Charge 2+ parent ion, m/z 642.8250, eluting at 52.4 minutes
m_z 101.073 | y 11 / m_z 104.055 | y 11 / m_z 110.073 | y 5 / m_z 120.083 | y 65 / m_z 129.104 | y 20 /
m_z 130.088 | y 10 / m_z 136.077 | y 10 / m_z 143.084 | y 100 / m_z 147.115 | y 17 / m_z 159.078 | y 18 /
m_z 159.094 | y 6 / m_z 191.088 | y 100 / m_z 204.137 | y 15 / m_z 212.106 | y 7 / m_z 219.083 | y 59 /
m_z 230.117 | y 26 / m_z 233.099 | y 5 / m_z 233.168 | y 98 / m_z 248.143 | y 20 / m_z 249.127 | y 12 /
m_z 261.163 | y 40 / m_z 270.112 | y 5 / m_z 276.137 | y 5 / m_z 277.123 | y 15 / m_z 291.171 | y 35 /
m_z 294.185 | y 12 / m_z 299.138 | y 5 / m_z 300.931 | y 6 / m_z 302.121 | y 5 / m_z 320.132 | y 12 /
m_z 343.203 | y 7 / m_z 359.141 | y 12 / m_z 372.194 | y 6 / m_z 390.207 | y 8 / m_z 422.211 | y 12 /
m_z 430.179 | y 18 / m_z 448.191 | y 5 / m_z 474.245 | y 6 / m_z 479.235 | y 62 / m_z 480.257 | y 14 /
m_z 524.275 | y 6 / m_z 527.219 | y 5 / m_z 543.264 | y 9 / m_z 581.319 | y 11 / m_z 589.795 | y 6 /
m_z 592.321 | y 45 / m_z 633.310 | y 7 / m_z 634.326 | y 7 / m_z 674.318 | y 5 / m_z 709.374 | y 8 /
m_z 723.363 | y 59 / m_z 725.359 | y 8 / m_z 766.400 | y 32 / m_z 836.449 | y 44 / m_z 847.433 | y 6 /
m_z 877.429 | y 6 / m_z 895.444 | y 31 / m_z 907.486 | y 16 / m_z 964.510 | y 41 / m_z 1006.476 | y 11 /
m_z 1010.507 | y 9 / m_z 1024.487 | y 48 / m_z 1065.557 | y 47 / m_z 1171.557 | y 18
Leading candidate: IFEEGGATWFK, probability 99%
Mods: none
Formula: C62H85N13O17
Theoretical neutral mass: 1283.6186 Da
Backbone bonds with an ion: 8 of 10
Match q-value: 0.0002
From protein: Arginine--tRNA ligase (argS, A0A2X0RJB0)
Position in protein: 286-296
Taxon: Brochothrix thermosphacta
Precursor neutral mass: 1283.635 Da
Stretches of unproven order: G6-A7, T8-W9
Explained peaks: imm F (120.083); y1-H2O (129.104); y1-NH3 (130.088); y1 (147.115); imm W (159.094); internal-GAT-H2O (212.106); internal-GAT (230.117); a2 (233.168); b2 (261.163); y2 (294.185); b3-H2O (372.194); b3 (390.207); y4 (581.319); y6 (709.374); y7 (766.400); y8-H2O (877.429); y8 (895.444); y9-H2O (1006.476); y9 (1024.487); y10 (1171.557)
Another precursor seems to contribute: SMTGALMLGMSGK/2 at m/z 642.31, with y2 (204.137); b2 (219.083); y3 (291.171); b3 (320.132); y4 (422.211); b5 (448.191); y5 (479.235); y6 (592.321); y7 (723.363); y8 (836.449); y9 (907.486); y10 (964.510); y11 (1065.557)

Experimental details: The sample: material: bacterial cells; medium: meat simulation medium; time: exponential growth phase. Digestion enzyme: trypsin. The peptide ions were fragmented by HCD; the mass spectrometer was Q Exactive HF-X.